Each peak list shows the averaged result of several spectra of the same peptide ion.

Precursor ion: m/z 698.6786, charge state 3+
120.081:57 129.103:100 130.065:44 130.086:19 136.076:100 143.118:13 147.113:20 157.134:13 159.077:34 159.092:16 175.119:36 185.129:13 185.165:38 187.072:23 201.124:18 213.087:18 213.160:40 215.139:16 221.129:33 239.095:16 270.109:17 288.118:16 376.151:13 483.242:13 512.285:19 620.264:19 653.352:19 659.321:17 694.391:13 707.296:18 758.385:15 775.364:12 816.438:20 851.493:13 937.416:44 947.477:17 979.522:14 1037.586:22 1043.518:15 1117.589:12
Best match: DATFKPDYLDGLVM(ox)HVEK
How sure: 90%
Bonds covered: 8 of 17; Order not fixed by the main ion series: D1-A2, F4-D7, Y8-L9, D10-L12, H15-E17
Fragment matches: 120.081 [imm F] | 129.103 [y1-H2O] | 130.065 [y2-NH3++] | 130.086 [y1-NH3] | 136.076 [imm Y] | 147.113 [y1] | 159.077 [a2] | 185.165 [LV-CO internal] | 187.072 [b2] | 213.087 [PD internal] | 213.160 [LV internal] | 270.109 [b3-H2O] | 288.118 [b3] | 376.151 [PDY internal] | 483.242 [VM(ox)HV internal] | 512.285 [y4] | 659.321 [y5] | 694.391 [y6-CH4SO] | 758.385 [y6] | 775.364 [b7] | 979.522 [y9-CH4SO] | 1043.518 [y9]

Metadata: The analysed material came from Escherichia coli. Tandem mass spectra were obtained by HCD.